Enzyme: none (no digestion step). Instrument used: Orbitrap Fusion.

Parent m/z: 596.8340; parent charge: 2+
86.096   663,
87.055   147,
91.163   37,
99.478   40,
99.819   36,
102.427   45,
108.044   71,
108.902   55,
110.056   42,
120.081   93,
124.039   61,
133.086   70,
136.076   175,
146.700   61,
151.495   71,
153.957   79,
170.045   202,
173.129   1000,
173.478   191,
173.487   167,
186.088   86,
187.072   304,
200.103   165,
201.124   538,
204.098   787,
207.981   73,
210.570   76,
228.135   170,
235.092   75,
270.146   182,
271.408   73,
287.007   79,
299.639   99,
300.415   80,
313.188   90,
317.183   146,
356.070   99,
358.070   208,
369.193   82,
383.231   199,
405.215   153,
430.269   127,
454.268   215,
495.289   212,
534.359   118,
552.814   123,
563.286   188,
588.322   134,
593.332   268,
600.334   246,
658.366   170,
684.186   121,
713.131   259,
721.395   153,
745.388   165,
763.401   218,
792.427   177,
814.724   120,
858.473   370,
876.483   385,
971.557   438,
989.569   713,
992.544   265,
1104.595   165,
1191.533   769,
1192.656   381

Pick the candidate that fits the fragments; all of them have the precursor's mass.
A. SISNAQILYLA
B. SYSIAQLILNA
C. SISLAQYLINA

Pick C, SISLAQYLINA. Tally of matched b and y ions: 2 for A, 6 for B and 12 for C.

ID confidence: 99%
Peak labels: 86.096 [Imm-L/I] | 87.055 [Imm-N] | 136.076 [Imm-Y] | 173.129 [a2] | 186.088 [y2-H2O] | 187.072 [y2-NH3] | 200.103 [internal AQ] | 201.124 [b2] | 204.098 [y2] | 228.135 [internal IN] | 270.146 [b3-H2O] | 313.188 [internal LAQ] | 317.183 [y3] | 383.231 [b4-H2O] | 405.215 [internal QYL] | 430.269 [y4] | 454.268 [b5-H2O] | 588.322 [precursor-NH3^2] | 593.332 [y5] | 600.334 [b6] | 721.395 [y6] | 745.388 [b7-H2O] | 763.401 [b7] | 792.427 [y7] | 858.473 [b8-H2O] | 876.483 [b8] | 971.557 [b9-H2O] | 989.569 [b9] | 992.544 [y9] | 1192.656 [precursor]